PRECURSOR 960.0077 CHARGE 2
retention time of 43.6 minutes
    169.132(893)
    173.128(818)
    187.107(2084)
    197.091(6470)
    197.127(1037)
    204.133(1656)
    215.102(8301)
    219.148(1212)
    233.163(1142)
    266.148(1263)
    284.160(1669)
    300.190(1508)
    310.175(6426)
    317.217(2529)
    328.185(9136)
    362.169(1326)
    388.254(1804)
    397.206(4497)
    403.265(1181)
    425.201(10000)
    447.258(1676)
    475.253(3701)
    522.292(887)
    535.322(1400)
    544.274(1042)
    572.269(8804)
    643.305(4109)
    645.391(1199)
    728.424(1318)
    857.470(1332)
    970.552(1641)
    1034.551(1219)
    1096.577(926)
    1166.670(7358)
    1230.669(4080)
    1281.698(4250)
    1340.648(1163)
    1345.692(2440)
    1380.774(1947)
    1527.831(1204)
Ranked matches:
  (+26.02)-TSIFVDPVLEM(+15.99)IEGAKK 0.90
PTMs: an acetaldehyde adduct on the N-terminus and oxidation on M11; Theoretical neutral mass: 1918.0122 Da; Mass error: -5.9 ppm; Explained intensity: 61%; Backbone bonds with an ion: 8 of 16; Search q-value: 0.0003; From protein: Pyridoxine 5'-phosphate synthase (pdxJ, A5FJ95); Taxon: Flavobacterium johnsoniae; Measured neutral mass: 1918.001 Da; Order not shown by the fragments: T1-S2, P7-V8, L9-M11, I12-E13, G14-K17
Ion assignments: b3 at 328.19, b2 at 215.10, y11-CH4SO at 1166.67, b2-H2O at 197.09, b3-H2O at 310.18, y12-CH4SO at 1281.70, y11 at 1230.67, b4 at 475.25, y12 at 1345.69, a2 at 187.11, y13-CH4SO at 1380.77, a4 at 447.26, y9-CH4SO at 970.55, a3 at 300.19, y8-CH4SO at 857.47, internal-FVD at 362.17, y7-CH4SO at 728.42, y9 at 1034.55, y14-CH4SO at 1527.83, y6 at 645.39, y4 at 403.27, internal-PV at 197.13, internal-PV-CO at 169.13

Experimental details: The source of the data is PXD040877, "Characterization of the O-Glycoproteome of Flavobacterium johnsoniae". Organism of origin: Flavobacterium johnsoniae UW101. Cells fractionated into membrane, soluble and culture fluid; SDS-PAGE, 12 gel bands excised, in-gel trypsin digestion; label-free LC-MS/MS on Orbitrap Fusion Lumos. The sample: strain: UW101; material: soluble fraction; extract: SDS-PAGE gel bands, trypsin digest. Enzyme used for proteolysis: trypsin. The spectra were recorded on Orbitrap Fusion Lumos.